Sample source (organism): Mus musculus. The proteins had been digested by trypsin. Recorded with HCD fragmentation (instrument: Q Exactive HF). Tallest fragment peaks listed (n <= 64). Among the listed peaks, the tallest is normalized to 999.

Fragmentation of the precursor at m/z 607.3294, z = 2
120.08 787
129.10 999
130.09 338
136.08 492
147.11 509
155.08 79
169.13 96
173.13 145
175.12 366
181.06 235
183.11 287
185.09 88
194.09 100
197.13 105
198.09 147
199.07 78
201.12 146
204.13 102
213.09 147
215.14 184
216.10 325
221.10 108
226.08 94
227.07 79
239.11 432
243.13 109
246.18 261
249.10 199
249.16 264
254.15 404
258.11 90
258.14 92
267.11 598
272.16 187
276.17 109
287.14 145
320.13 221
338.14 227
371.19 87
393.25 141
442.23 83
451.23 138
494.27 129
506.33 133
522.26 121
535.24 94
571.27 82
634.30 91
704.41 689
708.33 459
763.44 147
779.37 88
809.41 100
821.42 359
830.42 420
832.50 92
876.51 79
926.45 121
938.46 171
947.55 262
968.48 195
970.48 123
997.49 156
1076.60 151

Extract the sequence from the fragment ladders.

Precursor at m/z 607.3294 and 2+, hence neutral mass 1212.644 Da.

y ladder as read from the C-terminus, with water plus a proton (19.018) as the base:
y1 147.11: +128.09 = K
y2 246.18: +99.07 = V
y3 393.25: +147.07 = F
y4 506.33: +113.08 = L/I
y ion 763.44: +257.11 = possibly A + W, or E + Q
y ion 876.51: +113.07 = L/I
y ion 947.55: +71.04 = A
y ion 1076.60: +129.05 = E
MH+ minus the last y ion: 137.05 = H

b series from the N-terminal end, starting value H+ (1.007):
b2 267.11: +266.10 = possibly E + H
b3 338.14: +71.03 = A
b4 451.23: +113.09 = L/I
b5 522.26: +71.03 = A
b ion 708.33: +186.07 = possibly W, or A + D, or E + G
b ion 821.42: +113.09 = L/I
b ion 968.48: +147.06 = F
From the final b ion to the full peptide (MH+, water subtracted): 227.16 = possibly K + V

Sequence with mass gaps: HEALA<gap 186.07>LFVK. L = Leu or Ile.

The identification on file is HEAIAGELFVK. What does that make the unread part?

Gap 186.07 -> GE (186.064)
Total: 1212.650 Da calculated, 1212.644 Da from the precursor.

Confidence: 0.99
Peak assignments: {"y1 +K": 147.11, "y2 +V": 246.18, "y3 +F": 393.25, "y4 +L": 506.33, "y7 +AGE": 763.44, "y8 +I": 876.51, "y9 +A": 947.55, "y10 +E": 1076.60, "b2 +HE": 267.11, "b3 +A": 338.14, "b4 +I": 451.23, "b5 +A": 522.26, "b7 +GE": 708.33, "b8 +L": 821.42, "b9 +F": 968.48, "y1-H2O": 129.10, "y1-NH3": 130.09, "b2-H2O": 249.10, "b3-H2O": 320.13, "a2": 239.11, "a5": 494.27, "int. EL-CO": 215.14, "int. EL": 243.13, "int. AGE": 258.11, "int. IAGE": 371.19, "imm F": 120.08}
Likely also present: ISALPVVDESGK, charge 2, m/z 607.83; its peaks: b2 201.12, y2 204.13, b3 272.16, y5 535.24, y6 634.30, y8 830.42